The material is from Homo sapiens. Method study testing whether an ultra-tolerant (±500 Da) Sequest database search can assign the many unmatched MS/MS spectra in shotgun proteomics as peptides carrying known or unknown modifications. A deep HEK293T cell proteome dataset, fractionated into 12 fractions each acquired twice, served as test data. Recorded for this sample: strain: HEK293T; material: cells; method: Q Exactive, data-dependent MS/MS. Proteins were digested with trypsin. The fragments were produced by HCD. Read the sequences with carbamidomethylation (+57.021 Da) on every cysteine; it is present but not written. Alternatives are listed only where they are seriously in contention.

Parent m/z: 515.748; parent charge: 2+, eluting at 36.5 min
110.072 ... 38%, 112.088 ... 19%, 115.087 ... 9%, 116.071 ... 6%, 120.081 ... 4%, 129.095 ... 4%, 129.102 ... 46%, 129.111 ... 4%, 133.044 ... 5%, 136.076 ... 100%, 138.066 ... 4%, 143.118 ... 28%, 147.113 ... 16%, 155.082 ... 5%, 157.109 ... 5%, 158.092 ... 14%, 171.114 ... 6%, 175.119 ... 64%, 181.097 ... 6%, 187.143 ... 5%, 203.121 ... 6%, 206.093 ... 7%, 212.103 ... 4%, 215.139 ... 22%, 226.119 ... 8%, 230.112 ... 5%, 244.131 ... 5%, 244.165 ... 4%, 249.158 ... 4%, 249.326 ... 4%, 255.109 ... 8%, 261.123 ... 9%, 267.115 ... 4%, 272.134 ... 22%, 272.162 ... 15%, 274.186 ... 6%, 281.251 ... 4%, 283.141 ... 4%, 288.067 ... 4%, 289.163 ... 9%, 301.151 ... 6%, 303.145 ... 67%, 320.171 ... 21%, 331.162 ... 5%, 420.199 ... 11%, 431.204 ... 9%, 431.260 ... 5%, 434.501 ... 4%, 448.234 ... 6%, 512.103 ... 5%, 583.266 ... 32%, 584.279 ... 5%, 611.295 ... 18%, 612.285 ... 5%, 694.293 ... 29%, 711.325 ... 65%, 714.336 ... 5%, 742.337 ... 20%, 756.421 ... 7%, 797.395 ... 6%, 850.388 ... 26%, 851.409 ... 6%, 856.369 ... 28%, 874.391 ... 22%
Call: YRQYMNR, probability 98%
Elemental formula: C44H67N15O12S
Explained intensity: 60%
Protein: U4/U6.U5 small nuclear ribonucleoprotein 27 kDa protein (SNRNP27, Q8WVK2)
Protein positions: 137-143
Measured neutral mass: 1029.481 Da
Order not fixed by the main ion series: Y1-R2
Annotation:
110.072 ... 38% ?, 112.088 ... 19% Imm-R-NH3, 115.087 ... 9% ?, 116.071 ... 6% ?, 120.081 ... 4% ?, 129.095 ... 4% ?, 129.102 ... 46% ?, 129.111 ... 4% ?, 133.044 ... 5% ?, 136.076 ... 100% Imm-Y, 138.066 ... 4% ?, 143.118 ... 28% ?, 147.113 ... 16% ?, 155.082 ... 5% ?, 157.109 ... 5% y1-H2O, 158.092 ... 14% y1-NH3, 171.114 ... 6% ?, 175.119 ... 64% y1, 181.097 ... 6% ?, 187.143 ... 5% ?, 203.121 ... 6% ?, 206.093 ... 7% ?, 212.103 ... 4% ?, 215.139 ... 22% ?, 226.119 ... 8% ?, 230.112 ... 5% ?, 244.131 ... 5% ?, 244.165 ... 4% ?, 249.158 ... 4% ?, 249.326 ... 4% ?, 255.109 ... 8% ?, 261.123 ... 9% ?, 267.115 ... 4% ?, 272.134 ... 22% y2-NH3, 272.162 ... 15% ?, 274.186 ... 6% ?, 281.251 ... 4% ?, 283.141 ... 4% ?, 288.067 ... 4% ?, 289.163 ... 9% y2, 301.151 ... 6% ?, 303.145 ... 67% b2-NH3, 320.171 ... 21% b2, 331.162 ... 5% ?, 420.199 ... 11% y3, 431.204 ... 9% b3-NH3, 431.260 ... 5% ?, 434.501 ... 4% ?, 448.234 ... 6% b3, 512.103 ... 5% ?, 583.266 ... 32% y4, 584.279 ... 5% ?, 611.295 ... 18% b4, 612.285 ... 5% ?, 694.293 ... 29% y5-NH3, 711.325 ... 65% y5, 714.336 ... 5% a5, 742.337 ... 20% b5, 756.421 ... 7% ?, 797.395 ... 6% ?, 850.388 ... 26% y6-NH3, 851.409 ... 6% ?, 856.369 ... 28% b6, 874.391 ... 22% ?